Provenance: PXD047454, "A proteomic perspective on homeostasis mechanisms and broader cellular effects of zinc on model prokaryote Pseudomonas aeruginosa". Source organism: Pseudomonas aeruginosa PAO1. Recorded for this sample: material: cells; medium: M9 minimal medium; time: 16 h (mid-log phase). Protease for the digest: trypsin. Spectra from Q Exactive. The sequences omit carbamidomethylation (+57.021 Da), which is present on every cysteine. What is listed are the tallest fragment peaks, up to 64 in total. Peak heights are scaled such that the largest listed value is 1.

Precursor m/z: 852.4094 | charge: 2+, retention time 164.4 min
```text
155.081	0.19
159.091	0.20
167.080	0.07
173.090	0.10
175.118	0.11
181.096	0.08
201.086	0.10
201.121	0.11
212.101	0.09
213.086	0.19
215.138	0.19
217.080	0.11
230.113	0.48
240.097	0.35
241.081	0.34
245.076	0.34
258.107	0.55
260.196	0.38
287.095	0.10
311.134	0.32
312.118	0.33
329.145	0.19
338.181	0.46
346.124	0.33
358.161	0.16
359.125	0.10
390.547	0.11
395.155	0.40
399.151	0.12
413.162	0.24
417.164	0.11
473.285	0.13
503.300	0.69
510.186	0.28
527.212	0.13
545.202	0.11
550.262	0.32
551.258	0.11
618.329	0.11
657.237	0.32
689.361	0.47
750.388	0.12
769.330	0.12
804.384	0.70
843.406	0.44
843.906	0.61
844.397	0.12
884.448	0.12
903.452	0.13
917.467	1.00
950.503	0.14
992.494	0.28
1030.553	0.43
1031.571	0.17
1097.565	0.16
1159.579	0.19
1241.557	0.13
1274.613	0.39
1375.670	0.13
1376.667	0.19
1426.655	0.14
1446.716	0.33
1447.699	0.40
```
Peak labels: 260.20 y2+ +LK, 503.30 y4+ +GW, 618.33 y5+ +D, 689.36 y6+ +A, 804.38 y7+ +D, 917.47 y8+ +L, 1030.55 y9+ +I, 1159.58 y10+ +E, 1274.61 y11+ +D, 1375.67 y12+ +T, 1446.72 y13+ +A, 258.11 b2+ +QE, 329.15 b3+ +A, 240.10 b2-H2O+, 241.08 b2-NH3+, 311.13 b3-H2O+, 312.12 b3-NH3+, 413.16 b4-NH3+, 527.21 b5-H2O+, 657.24 b6-NH3+, 769.33 b7-H2O+, 230.11 a2+, 843.41 p-H2O++, 843.91 p-NH3++, 155.08 internal-AT-H2O, 173.09 internal-AT, 201.09 internal-EA, 217.08 internal-TD, 245.08 internal-DE, 346.12 internal-TDE, 358.16 internal-DEI, 159.09 immonium W, 1376.67 y12+ M+1
Call: QEATDEILDADGWLK
Chance of being right: 99%
Formula: C74H114N18O28
Calculated mass: 1702.8050 Da
Precursor mass error: -0.4 ppm
Matched intensity: 68%
Bonds covered: 11 of 14
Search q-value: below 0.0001
Order taken from the database: Q1-E2, G12-W13, L14-K15